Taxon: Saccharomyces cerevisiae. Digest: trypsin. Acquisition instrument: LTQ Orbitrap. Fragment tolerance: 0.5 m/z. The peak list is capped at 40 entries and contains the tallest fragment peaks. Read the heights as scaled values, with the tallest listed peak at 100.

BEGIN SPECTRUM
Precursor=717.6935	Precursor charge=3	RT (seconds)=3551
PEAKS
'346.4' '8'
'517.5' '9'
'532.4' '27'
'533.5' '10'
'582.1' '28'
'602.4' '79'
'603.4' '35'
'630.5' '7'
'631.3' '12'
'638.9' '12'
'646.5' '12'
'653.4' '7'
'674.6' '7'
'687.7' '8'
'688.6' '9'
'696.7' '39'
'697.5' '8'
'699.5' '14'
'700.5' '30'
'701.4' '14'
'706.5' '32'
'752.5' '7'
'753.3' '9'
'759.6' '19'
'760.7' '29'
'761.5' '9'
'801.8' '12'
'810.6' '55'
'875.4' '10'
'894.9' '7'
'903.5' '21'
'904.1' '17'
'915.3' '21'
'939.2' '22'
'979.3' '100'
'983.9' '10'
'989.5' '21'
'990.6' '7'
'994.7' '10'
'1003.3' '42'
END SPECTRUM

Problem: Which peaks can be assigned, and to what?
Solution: y3 +AQK (346.4) | y4 +W (532.4) | y5 +V (631.3) | y7 +DE (875.4) | y8 +N (989.5) | y12^2 (753.3) | y15^2 +PII (915.3) | y16^2 +H (983.9) | b6 (646.5) | b7 +I (759.6) | b9^2 +C(cam)N (517.5) | b10^2 +E (582.1) | b11^2 +N (638.9) | b15^2 (903.5) | b16^2 +A (939.2) | b17^2 +Q (1003.3) | b12^2 or y11^2 (696.7) | y8+i (990.6)

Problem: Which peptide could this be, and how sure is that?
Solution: KGHPIIIC(cam)NENDEVWAQK [near certain, 99%]

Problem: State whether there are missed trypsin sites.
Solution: 1, located after K1.

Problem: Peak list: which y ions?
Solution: y3, y4, y5, y7, y8, y12, y15 and y16.